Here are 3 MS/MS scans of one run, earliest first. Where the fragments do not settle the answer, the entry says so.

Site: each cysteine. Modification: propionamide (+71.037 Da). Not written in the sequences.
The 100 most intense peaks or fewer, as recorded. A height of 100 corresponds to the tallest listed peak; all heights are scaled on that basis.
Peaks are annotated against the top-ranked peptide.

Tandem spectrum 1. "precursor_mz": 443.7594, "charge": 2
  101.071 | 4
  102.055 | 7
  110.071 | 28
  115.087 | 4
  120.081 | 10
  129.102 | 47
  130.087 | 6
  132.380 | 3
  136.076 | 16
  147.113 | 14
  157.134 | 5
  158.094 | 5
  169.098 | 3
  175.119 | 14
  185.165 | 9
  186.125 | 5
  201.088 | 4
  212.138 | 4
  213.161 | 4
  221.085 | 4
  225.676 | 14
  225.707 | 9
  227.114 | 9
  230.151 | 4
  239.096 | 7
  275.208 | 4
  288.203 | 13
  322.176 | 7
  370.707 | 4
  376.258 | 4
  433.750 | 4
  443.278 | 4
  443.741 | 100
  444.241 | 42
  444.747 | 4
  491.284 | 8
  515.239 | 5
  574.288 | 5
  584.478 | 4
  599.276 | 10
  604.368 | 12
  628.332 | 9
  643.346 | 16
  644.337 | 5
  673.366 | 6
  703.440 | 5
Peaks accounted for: none
Best candidate: no reliable match

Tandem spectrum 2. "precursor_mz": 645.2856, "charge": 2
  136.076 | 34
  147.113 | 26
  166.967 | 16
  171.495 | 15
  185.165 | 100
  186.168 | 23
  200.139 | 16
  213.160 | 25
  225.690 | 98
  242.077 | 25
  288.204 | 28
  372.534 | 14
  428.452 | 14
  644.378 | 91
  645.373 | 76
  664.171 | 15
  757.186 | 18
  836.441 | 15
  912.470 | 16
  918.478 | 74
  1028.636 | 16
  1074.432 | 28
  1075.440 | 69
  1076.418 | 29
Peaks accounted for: none
Best candidate: none found

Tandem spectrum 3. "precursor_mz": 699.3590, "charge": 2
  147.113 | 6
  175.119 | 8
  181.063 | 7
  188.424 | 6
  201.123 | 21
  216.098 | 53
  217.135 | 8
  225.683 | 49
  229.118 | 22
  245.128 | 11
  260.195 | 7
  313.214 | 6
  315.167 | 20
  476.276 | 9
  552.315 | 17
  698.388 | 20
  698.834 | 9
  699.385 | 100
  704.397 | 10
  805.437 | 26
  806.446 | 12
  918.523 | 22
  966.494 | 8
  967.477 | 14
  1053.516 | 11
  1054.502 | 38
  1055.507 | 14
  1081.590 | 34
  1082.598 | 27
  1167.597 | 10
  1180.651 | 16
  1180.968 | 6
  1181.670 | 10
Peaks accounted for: none
Best candidate: unassigned

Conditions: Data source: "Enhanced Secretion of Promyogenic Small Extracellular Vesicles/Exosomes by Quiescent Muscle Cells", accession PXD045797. This sample is of Mus musculus origin. Exosome pellets from ultracentrifugation, lysed, 50 µg run on SDS-PAGE, lanes cut into 10 slices, reduced, alkylated, in-gel trypsin digest, C18 tip desalting; nanoLC on PepMap C18 25 cm column, 60 min gradient, Orbitrap Exploris 240. Experimental condition: strain: C2C12A2 myoblast subclone; material: small extracellular vesicles (exosomes) from culture supernatant; extract: ultracentrifugation exosome pellet, SDS-PAGE in-gel trypsin digest. Protein cleavage by trypsin. These are HCD spectra acquired on Orbitrap Exploris 240.